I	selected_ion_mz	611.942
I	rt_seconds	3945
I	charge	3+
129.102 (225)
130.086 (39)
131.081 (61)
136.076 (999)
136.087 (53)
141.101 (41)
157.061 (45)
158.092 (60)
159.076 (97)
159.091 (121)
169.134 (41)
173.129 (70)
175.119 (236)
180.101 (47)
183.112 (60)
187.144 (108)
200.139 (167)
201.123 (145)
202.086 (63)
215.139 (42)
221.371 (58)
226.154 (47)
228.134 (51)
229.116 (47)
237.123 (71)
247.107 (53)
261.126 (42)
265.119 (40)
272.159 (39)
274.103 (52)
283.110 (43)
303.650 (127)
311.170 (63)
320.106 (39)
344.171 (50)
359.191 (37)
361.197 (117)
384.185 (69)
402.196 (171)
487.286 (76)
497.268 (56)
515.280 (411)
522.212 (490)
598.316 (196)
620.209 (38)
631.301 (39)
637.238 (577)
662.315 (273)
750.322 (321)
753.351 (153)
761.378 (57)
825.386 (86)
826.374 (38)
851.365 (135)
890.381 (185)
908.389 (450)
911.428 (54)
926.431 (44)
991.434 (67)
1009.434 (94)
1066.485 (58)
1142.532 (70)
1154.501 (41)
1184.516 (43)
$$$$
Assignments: -
Assignment: unknown

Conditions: The study's record names Caenorhabditis elegans and Homo sapiens. Proteins were digested with trypsin. Spectra from Q Exactive HF, fragmentation method HCD.